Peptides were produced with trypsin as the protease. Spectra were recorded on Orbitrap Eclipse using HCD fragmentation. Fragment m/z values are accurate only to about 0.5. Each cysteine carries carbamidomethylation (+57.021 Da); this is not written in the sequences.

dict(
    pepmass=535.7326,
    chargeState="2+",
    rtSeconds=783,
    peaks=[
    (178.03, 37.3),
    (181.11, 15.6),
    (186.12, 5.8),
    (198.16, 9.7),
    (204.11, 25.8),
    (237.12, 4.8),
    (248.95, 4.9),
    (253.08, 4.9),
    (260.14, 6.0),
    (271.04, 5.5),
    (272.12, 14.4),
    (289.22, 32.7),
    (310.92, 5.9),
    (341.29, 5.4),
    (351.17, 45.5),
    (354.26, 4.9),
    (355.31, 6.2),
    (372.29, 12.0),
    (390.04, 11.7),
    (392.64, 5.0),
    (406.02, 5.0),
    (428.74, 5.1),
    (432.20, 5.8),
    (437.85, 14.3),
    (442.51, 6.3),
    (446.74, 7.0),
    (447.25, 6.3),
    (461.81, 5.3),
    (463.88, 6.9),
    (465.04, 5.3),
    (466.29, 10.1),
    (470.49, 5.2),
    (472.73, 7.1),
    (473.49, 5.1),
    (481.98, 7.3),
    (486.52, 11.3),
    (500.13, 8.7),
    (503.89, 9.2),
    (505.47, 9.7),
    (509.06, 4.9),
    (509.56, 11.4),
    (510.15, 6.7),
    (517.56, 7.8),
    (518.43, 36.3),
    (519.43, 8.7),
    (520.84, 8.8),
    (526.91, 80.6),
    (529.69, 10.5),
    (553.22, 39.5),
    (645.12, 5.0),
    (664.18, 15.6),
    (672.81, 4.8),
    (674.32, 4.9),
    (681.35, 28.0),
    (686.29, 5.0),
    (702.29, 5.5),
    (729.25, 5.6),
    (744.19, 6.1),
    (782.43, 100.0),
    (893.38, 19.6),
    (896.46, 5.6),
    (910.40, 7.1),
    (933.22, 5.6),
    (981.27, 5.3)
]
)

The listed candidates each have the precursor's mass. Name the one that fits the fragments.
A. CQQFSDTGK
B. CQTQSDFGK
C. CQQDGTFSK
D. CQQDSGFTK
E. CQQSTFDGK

B (CQTQSDFGK). Tally of matched b and y ions: 4 for A, 11 for B, 4 for C, 3 for D and 6 for E.

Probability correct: 99%
Annotated peaks: 204.11 y2, 351.17 y3, 466.29 y4, 553.22 y5, 681.35 y6, 341.29 y6²⁺, 782.43 y7, 910.40 y8, 289.22 b2, 390.04 b3, 518.43 b4, 186.12 y2-H2O, 893.38 y8-NH3, 271.04 b2-H2O, 272.12 b2-NH3, 372.29 b3-H2O, 500.13 b4-H2O, 702.29 b6-H2O, 526.91 prec-H2O²⁺, 519.43 b4 isotope